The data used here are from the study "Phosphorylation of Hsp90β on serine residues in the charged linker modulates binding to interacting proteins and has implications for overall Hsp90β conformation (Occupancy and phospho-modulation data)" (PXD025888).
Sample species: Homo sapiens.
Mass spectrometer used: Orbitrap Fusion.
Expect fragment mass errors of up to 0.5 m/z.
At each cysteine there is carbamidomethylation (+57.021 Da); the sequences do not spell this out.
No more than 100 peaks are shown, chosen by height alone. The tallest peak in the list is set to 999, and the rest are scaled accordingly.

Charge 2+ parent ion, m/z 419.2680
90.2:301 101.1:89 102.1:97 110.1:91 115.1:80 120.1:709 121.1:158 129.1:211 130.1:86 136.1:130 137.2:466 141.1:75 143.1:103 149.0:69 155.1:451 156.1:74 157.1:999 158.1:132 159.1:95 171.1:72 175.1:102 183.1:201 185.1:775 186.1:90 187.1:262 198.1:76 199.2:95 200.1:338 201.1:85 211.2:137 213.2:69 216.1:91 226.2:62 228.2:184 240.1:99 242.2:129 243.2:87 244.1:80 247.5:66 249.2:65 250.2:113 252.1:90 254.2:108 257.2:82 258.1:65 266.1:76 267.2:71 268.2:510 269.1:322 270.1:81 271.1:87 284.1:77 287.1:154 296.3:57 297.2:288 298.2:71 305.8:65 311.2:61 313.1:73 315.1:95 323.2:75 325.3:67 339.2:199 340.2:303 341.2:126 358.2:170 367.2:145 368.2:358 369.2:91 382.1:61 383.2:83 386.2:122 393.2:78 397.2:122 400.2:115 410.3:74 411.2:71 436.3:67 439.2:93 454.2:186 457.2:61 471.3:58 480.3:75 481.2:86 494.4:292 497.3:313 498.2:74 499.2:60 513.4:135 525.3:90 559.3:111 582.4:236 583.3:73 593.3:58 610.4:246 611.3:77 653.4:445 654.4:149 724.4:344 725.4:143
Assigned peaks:
y1 +K(+8): 155.1
y2 +L: 268.2
y3 +V: 367.2
y4 +S: 454.2
y5 +A: 525.3
y6 +G: 582.4
y7 +A: 653.4
y8 +A: 724.4
b2 +LA: 185.1
b4 +AG: 313.1
b6 +AS: 471.3
y1-H2O: 137.2
y2-H2O: 250.2
y4-H2O: 436.3
a2: 157.1
a3: 228.2
prec-H2O++: 410.3
y6 isotope: 583.3
y7 isotope: 654.4
y8 isotope: 725.4
Best match: LAAGASVLK(+8) (prob. 0.99)
Precursor mass error: +0.4 ppm
Intensity explained: 35%
Bonds covered: 8 of 8